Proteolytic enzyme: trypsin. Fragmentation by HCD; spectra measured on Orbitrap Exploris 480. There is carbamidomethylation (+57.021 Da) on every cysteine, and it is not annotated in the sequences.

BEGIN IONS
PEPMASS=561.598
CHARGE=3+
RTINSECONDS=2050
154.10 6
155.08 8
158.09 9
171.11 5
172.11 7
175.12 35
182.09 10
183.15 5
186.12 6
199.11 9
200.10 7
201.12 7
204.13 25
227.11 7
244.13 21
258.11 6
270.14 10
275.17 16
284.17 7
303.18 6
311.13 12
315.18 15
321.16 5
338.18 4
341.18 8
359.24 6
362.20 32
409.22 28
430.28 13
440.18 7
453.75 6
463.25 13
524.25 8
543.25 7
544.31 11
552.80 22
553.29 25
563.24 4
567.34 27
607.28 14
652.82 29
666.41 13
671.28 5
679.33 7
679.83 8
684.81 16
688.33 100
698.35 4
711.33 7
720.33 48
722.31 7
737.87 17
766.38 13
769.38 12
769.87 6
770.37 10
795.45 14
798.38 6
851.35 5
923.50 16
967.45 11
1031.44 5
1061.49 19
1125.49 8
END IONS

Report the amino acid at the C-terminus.
Residue: arginine (R).

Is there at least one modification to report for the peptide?
Yes, record oxidation on M11.

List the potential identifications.
SGVASRPIEDM[Oxidation]DAYR, 99%

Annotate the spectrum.
158.09 is y1-NH3, 175.12 is y1, 244.13 is b3, 315.18 is internal-ASR, 321.16 is y2-NH3, 338.18 is y2, 409.22 is y3, 524.25 is y4, 607.28 is y5-CH4SO, 652.82 is y11-CH4SO^2, 671.28 is y5, 684.81 is y11^2, 688.33 is y12-CH4SO^2, 711.33 is y12-H2O^2, 720.33 is y12^2, 722.31 is y6-CH4SO, 737.87 is y13-CH4SO^2, 766.38 is y14-CH4SO^2, 769.87 is y13^2, 770.37 is y13^2 iso1, 798.38 is y14^2, 851.35 is y7-CH4SO, 1061.49 is y9-CH4SO, 1125.49 is y9

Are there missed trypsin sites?
Zero missed sites.

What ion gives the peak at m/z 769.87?
Identity of m/z 769.87: y13^2 - the last 13 residues (VASRPIEDMDAYR), charge 2+.

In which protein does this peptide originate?
Fused malic enzyme oxidoreductase phosphotransacetylase (maeB1, Q1LIV8), residues 505 to 519.

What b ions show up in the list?
b3.